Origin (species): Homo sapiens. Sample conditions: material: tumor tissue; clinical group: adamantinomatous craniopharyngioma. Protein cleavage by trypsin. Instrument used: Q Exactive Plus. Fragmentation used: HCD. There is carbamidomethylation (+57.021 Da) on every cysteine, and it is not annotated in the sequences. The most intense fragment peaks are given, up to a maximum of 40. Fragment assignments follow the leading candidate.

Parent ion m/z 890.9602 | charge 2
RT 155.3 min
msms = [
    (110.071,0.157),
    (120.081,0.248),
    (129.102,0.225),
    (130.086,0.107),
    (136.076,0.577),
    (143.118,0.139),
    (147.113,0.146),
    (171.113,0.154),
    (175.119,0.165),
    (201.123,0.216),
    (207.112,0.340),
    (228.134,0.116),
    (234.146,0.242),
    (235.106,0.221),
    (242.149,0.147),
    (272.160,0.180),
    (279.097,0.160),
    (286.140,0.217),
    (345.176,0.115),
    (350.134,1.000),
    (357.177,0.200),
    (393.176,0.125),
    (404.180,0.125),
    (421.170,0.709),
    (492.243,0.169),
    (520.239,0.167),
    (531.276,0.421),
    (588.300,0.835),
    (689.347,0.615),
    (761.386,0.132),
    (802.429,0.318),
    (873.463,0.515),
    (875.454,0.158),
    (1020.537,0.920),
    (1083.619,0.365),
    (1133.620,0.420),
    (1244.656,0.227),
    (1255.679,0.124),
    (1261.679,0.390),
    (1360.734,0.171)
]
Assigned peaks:
| m/z | ion |
|---|---|
| 120.08 | Imm-F |
| 129.10 | y(1)-18 |
| 130.09 | y(1)-17 |
| 136.08 | Imm-Y |
| 143.12 | internal AV-28 |
| 147.11 | y(1) |
| 171.11 | internal AV |
| 207.11 | a(2) |
| 228.13 | internal VQ |
| 234.15 | y(2) |
| 235.11 | b(2) |
| 242.15 | internal QL |
| 272.16 | internal LTG |
| 279.10 | internal YD |
| 286.14 | internal DAV |
| 345.18 | y(3)-18 |
| 350.13 | b(3) |
| 393.18 | a(4) |
| 421.17 | b(4) |
| 492.24 | a(5) |
| 520.24 | b(5) |
| 531.28 | y(5) |
| 588.30 | y(6) |
| 689.35 | y(7) |
| 761.39 | b(7) |
| 802.43 | y(8) |
| 873.46 | y(9) |
| 1020.54 | y(10) |
| 1133.62 | y(11) |
| 1244.66 | y(12)-17 |
| 1261.68 | y(12) |
| 1360.73 | y(13) |
Top candidate: AYDAVQLFALTGPAESK (near certain)
PTMs: none
Molecular formula: C81H125N19O26
Precursor mass error: +0.9 ppm
Matched intensity: 87%
Cleavages seen: 13 of 16
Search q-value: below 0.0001
Organism: Homo sapiens